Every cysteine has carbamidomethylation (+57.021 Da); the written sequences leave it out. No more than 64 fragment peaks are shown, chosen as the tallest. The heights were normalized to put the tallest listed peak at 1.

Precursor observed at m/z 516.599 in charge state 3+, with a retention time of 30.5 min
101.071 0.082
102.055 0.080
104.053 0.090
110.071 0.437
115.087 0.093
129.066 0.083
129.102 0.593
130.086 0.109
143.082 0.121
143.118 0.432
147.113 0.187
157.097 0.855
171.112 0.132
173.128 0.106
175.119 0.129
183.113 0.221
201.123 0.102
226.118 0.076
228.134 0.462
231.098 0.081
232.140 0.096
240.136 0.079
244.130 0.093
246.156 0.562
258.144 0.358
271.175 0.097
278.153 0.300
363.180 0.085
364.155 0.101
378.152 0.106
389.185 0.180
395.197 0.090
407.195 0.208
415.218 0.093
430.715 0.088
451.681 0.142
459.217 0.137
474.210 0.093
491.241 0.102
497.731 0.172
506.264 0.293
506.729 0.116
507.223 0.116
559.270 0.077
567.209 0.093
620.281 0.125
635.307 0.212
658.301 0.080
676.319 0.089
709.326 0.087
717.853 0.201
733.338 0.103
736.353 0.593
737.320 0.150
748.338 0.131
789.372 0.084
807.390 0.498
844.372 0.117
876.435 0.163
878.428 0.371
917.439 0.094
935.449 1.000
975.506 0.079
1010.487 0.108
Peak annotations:
- Imm-Q, 101.071
- Imm-E, 102.055
- a2, 173.128
- y1, 175.119
- b2-H2O, 183.113
- b2, 201.123
- y2, 246.156
- y5, 620.281
- y12++, 717.853
- y6, 748.338
- y7, 876.435
- y8, 975.506
Putative peptide: LSEDKVKQCVDAR - good, 90%
Modifications: only the fixed ones
Elemental formula: C63H110N20O23S
Theoretical neutral mass: 1546.7773 Da
Explained intensity: 16%
Backbone bonds with an ion: 8 of 12
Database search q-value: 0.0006
Order not fixed by the main ion series: E3-K5, C9-D11

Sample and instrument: The proteins underwent trypsin digestion. Instrument: Q Exactive HF (fragmentation by HCD).